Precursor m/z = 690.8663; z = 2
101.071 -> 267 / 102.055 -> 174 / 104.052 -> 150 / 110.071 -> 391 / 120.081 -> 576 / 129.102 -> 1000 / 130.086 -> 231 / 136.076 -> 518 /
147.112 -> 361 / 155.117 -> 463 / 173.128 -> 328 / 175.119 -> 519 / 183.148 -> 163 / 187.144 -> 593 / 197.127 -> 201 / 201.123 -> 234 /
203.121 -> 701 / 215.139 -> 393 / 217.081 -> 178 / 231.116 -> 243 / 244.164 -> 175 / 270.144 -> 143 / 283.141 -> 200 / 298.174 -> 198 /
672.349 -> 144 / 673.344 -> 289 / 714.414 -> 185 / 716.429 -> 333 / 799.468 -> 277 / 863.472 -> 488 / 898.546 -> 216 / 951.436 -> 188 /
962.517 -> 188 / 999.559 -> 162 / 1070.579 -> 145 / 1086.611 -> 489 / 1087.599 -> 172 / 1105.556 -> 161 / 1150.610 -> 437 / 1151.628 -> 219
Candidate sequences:
#1 VMSTVM[Oxidation]SELIVR [good]
Monoisotopic mass: 1379.7153 Da; Explained intensity: 30%; Cleavages seen: 4 of 11; Order taken from the database: V1-M2, S3-V5, S7-V11
Ion assignments:
ion	m/z
a2	203.12
y1	175.12
y10-CH4SO	1086.61
y7	863.47
y10	1150.61
y6	716.43
y7-CH4SO	799.47
b2	231.12
imm(E)	102.06
imm(M)	104.05

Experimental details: Protease used: trypsin. Mass spectrometer Orbitrap Fusion, fragmentation HCD.